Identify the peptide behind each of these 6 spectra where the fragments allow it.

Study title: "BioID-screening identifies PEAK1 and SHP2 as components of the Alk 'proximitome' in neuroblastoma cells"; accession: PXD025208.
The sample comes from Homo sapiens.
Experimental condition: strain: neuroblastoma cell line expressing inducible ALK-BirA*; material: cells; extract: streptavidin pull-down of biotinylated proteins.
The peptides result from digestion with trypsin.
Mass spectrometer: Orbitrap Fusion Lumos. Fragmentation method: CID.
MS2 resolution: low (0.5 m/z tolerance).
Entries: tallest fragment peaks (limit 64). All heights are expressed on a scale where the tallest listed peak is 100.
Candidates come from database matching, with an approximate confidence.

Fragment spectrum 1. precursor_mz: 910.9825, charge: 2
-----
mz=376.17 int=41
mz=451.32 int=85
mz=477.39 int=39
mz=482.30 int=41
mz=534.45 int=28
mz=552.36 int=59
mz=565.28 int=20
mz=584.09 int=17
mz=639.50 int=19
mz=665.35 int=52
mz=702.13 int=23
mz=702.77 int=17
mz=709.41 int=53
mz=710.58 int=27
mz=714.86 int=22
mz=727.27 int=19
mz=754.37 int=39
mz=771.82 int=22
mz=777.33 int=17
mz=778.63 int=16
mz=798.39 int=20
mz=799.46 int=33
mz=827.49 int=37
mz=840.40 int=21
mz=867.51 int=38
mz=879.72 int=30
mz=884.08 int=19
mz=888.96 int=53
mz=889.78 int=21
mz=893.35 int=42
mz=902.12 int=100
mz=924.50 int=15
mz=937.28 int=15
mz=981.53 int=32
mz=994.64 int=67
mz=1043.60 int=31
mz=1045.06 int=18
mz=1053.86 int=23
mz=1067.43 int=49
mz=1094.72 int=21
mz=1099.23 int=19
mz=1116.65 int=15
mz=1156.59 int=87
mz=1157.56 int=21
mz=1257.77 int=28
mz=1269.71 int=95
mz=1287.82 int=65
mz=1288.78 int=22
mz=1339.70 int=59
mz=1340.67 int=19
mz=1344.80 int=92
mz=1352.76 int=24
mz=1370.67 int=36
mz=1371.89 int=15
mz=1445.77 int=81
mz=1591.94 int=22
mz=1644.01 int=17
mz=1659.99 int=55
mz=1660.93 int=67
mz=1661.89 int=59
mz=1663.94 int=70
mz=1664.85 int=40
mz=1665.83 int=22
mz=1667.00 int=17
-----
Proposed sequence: no peptide assigned

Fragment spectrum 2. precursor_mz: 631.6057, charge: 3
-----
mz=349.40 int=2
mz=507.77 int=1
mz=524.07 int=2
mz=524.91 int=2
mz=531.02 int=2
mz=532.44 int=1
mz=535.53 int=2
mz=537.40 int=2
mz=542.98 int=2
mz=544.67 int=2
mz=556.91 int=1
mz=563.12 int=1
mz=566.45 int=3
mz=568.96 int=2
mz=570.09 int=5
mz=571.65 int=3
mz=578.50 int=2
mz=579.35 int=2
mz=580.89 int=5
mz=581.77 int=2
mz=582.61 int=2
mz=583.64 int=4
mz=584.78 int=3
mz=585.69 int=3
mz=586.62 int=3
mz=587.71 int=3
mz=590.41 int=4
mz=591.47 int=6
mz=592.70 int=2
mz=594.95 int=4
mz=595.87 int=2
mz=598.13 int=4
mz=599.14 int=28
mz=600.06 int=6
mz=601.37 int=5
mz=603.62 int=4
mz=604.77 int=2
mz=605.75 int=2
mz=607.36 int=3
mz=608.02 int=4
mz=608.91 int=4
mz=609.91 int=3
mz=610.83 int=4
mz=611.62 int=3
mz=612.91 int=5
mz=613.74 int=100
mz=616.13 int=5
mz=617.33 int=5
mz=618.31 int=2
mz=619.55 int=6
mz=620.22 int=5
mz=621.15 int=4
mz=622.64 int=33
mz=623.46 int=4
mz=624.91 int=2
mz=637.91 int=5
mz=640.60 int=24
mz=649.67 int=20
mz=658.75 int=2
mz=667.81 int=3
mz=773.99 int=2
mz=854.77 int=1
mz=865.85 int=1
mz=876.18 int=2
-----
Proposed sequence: unassigned

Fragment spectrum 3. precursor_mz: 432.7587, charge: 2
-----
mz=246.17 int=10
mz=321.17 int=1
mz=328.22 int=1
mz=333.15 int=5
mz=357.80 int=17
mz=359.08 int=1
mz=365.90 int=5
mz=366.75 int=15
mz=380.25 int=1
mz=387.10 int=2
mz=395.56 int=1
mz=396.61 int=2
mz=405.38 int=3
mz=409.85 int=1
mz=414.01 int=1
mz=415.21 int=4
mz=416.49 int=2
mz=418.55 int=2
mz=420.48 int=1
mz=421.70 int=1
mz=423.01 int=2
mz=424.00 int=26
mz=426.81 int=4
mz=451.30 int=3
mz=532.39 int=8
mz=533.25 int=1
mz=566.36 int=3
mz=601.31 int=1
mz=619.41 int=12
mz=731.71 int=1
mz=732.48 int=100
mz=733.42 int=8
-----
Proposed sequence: none found

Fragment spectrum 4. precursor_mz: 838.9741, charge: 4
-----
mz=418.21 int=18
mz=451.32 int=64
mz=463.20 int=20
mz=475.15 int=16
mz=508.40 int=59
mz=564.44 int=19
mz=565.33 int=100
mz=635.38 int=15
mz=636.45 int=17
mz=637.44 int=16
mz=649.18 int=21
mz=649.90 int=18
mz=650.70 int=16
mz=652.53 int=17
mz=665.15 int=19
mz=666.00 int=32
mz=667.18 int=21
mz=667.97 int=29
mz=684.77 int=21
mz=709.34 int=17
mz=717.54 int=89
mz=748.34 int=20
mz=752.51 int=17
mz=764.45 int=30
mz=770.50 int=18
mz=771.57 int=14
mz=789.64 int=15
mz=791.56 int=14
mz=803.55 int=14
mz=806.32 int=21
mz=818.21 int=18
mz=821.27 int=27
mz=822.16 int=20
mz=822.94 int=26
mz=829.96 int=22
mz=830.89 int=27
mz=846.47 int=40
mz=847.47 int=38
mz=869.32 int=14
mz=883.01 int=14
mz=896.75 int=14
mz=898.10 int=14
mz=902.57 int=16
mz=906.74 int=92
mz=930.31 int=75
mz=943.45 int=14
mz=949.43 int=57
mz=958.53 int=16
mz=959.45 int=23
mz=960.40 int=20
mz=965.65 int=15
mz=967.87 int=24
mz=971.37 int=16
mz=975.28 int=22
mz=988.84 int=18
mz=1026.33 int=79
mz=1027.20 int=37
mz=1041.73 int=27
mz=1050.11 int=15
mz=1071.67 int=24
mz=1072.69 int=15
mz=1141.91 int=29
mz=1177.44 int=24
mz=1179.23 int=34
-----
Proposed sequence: (tmtpro)-GIQIWK(tmtpro)VPATDTYSISGYGAAGGK(tmtpro)
Match probability: 0.98
Labelled peaks:
y1	451.32
y2	508.40
y3	565.33
y4 or y11^2	636.45
b6^2	667.97
b7^2	717.54
y6	764.45
b5	902.57
b13^2	1041.73
y9	1071.67
y9 M+1	1072.69
b15^2	1141.91

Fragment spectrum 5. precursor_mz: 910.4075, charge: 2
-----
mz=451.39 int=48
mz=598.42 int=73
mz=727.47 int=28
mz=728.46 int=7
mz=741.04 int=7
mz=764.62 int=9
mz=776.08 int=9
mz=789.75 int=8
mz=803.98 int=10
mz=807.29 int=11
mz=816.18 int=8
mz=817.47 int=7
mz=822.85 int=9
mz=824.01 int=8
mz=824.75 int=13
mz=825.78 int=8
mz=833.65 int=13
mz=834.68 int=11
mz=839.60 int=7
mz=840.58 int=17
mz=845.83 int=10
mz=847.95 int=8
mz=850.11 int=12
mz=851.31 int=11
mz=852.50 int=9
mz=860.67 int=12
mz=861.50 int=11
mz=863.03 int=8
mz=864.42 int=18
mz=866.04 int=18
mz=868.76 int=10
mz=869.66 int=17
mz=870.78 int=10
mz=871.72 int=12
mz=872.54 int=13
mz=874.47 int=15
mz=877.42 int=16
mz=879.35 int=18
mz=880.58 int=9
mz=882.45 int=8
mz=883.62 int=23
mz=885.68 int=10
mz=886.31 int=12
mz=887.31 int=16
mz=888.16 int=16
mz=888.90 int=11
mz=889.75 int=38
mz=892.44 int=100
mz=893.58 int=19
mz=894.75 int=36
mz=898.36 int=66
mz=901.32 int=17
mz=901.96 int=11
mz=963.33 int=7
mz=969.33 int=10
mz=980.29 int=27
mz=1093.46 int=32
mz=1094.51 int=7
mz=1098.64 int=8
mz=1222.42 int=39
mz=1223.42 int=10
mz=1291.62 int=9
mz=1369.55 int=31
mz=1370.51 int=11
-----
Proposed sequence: (ac)-GAASC(mmts)EDEELEFK(tmtpro)
Match probability: 0.98
Labelled peaks:
y1	451.39
y2	598.42
y3	727.47
y3 M+1	728.46
y10^2	789.75
y4	840.58
p-H2O^2	901.32
b9-NH3	963.33
b9	980.29
b10	1093.46
b10 M+1	1094.51
y6	1098.64
b11	1222.42
b11 M+1	1223.42
b12	1369.55
b12 M+1	1370.51

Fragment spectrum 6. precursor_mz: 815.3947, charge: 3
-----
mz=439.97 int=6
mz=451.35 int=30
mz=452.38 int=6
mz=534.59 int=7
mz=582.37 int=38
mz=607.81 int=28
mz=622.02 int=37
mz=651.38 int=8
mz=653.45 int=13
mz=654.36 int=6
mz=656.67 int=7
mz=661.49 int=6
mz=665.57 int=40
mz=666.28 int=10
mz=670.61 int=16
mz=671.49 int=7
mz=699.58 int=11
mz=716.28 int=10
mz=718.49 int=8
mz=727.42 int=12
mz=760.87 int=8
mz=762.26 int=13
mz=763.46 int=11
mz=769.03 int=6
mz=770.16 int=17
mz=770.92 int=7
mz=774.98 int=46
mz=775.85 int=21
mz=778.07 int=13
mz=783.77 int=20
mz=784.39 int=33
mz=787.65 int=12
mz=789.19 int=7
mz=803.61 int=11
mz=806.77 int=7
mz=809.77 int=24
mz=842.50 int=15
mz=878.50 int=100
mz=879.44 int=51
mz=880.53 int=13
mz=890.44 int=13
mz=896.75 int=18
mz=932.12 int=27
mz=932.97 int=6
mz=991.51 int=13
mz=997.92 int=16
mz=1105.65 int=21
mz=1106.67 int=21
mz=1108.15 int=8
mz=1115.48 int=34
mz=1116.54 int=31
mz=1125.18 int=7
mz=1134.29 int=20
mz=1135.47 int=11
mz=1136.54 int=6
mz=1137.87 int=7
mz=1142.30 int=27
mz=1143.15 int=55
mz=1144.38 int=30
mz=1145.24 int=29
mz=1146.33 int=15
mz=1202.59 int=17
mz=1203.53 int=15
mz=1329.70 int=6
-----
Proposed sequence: unidentified